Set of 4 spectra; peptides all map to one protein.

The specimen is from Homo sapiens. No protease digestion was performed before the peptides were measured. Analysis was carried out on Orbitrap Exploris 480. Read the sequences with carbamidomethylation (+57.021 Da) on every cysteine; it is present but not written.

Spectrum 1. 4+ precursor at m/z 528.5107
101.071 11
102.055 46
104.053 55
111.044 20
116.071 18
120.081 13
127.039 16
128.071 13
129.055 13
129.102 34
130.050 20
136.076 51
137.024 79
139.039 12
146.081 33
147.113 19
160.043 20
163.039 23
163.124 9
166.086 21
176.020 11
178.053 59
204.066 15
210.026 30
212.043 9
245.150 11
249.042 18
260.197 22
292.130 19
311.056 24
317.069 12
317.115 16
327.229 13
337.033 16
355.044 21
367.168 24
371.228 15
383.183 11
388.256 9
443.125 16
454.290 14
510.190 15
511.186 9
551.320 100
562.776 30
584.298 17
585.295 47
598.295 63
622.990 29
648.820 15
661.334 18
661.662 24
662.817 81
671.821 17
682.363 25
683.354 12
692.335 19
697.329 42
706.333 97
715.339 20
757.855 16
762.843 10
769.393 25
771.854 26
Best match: EDIANRSRAEAESMYQIK (very high, 99%)
Peaks accounted for: [(101.071, "Q immonium"), (102.055, "a1"), (104.053, "M immonium"), (129.102, "y1-H2O"), (136.076, "Y immonium"), (147.113, "y1"), (260.197, "y2"), (292.130, "internal YQ"), (371.228, "y3-NH3"), (388.256, "y3"), (511.186, "internal ESMY"), (551.320, "y4"), (562.776, "b10-H2O^2"), (585.295, "y15^3"), (598.295, "b11-H2O^2"), (622.990, "y16^3"), (661.334, "y17^3"), (661.662, "y17^3 iso1"), (662.817, "b12-H2O^2"), (671.821, "b12^2"), (682.363, "y5"), (706.333, "b13-H2O^2"), (715.339, "b13^2"), (769.393, "y6"), (771.854, "b14-H2O^2")]

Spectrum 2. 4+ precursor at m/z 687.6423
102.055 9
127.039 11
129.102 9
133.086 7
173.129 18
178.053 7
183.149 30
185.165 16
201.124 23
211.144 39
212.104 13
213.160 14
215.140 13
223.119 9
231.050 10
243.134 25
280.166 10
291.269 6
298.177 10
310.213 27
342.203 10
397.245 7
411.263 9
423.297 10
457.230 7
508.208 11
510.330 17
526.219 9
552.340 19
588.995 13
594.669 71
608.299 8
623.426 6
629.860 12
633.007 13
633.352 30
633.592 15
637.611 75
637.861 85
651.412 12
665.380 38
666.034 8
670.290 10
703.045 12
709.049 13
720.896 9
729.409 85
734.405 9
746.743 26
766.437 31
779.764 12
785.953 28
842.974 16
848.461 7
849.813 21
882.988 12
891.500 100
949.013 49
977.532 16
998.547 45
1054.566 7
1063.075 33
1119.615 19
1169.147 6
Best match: LSPLVLEVDPNIQAVRTQEKEQIK (very high, 99%)
Peaks accounted for: [(102.055, "E immonium"), (129.102, "y1-H2O"), (173.129, "a2"), (183.149, "internal PL-CO"), (185.165, "internal LV-CO"), (201.124, "b2"), (211.144, "internal PL"), (212.104, "internal PN"), (213.160, "internal LV"), (215.140, "internal LE-CO"), (243.134, "internal LE"), (280.166, "b3-H2O"), (298.177, "b3"), (310.213, "internal PLV"), (342.203, "internal VLE"), (397.245, "internal SPLV"), (411.263, "b4"), (423.297, "internal PLVL"), (457.230, "internal LEVD"), (510.330, "b5"), (552.340, "internal PLVLE"), (594.669, "y15^3"), (629.860, "y10^2"), (633.007, "y16^3"), (637.611, "y22^4"), (637.861, "y22^4 iso1"), (651.412, "internal PLVLEV"), (665.380, "y11^2"), (666.034, "y17^3"), (709.049, "y18^3"), (720.896, "y12-NH3^2"), (729.409, "y12^2"), (746.743, "y19^3"), (779.764, "y20^3"), (785.953, "y13^2"), (842.974, "y14^2"), (849.813, "y22^3"), (882.988, "y15-NH3^2"), (891.500, "y15^2"), (949.013, "y16^2"), (998.547, "y17^2"), (1054.566, "y18-NH3^2"), (1063.075, "y18^2"), (1119.615, "y19^2"), (1169.147, "y20^2")]

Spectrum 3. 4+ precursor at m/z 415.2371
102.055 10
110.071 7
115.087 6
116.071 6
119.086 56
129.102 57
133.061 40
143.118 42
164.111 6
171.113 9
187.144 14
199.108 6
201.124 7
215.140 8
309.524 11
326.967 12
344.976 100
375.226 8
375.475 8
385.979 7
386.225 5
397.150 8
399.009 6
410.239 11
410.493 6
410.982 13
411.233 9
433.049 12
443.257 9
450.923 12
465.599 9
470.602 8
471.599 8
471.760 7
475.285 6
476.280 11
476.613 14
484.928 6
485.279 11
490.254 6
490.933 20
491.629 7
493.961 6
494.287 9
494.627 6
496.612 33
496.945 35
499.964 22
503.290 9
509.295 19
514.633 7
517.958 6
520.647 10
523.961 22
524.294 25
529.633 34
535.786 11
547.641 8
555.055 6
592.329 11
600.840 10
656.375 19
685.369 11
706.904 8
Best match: AVRTQEKEQIKTLN (very high, 99%)
Peaks accounted for: [(102.055, "E immonium"), (133.061, "y1"), (143.118, "a2"), (164.111, "b3^2"), (171.113, "b2"), (410.982, "prec-NH3^4"), (411.233, "b4-NH3"), (471.599, "b12^3"), (471.760, "b8^2"), (475.285, "y4"), (496.612, "y12^3"), (496.945, "y12^3 iso1"), (509.295, "b13^3"), (529.633, "y13^3"), (535.786, "b9^2"), (592.329, "b10^2"), (656.375, "b11^2"), (685.369, "b6"), (706.904, "b12^2")]

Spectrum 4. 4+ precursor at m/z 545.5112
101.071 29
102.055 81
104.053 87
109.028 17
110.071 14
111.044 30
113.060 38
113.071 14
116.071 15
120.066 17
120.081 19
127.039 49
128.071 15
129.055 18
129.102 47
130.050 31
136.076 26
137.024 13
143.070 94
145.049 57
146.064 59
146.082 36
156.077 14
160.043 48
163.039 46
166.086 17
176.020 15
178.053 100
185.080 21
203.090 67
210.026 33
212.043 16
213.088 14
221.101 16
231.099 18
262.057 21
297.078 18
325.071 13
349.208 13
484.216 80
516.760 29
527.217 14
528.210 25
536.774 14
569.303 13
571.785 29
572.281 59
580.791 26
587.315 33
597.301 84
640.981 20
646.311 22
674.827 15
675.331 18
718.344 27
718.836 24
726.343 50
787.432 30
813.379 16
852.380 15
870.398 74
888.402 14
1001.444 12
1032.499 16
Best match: EESRLESGMQNMSIHTKTT (very high, 99%)
Peaks accounted for: [(101.071, "Q immonium"), (102.055, "a1"), (104.053, "M immonium"), (110.071, "H immonium"), (120.066, "y1"), (231.099, "a2"), (349.208, "y3"), (484.216, "b4-H2O"), (516.760, "y9^2"), (569.303, "y5-H2O"), (571.785, "y10-H2O^2"), (572.281, "y10-NH3^2"), (580.791, "y10^2"), (587.315, "y5"), (597.301, "b5-H2O"), (640.981, "y17^3"), (646.311, "y11^2"), (674.827, "y12^2"), (675.331, "y12^2 iso1"), (718.344, "y13^2"), (726.343, "b6-H2O"), (787.432, "y7"), (813.379, "b7-H2O"), (870.398, "b8-H2O"), (888.402, "b8"), (1001.444, "b9-H2O")]

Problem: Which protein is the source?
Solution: Keratin, type II cytoskeletal 8 (KRT8, P05787).

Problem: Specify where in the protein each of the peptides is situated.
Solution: LSPLVLEVDPNIQAVRTQEKEQIK (73-96), AVRTQEKEQIKTLN (86-99), EDIANRSRAEAESMYQIK (268-285), EESRLESGMQNMSIHTKTT (398-416).

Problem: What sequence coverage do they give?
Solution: 64 of 483 residues (13%).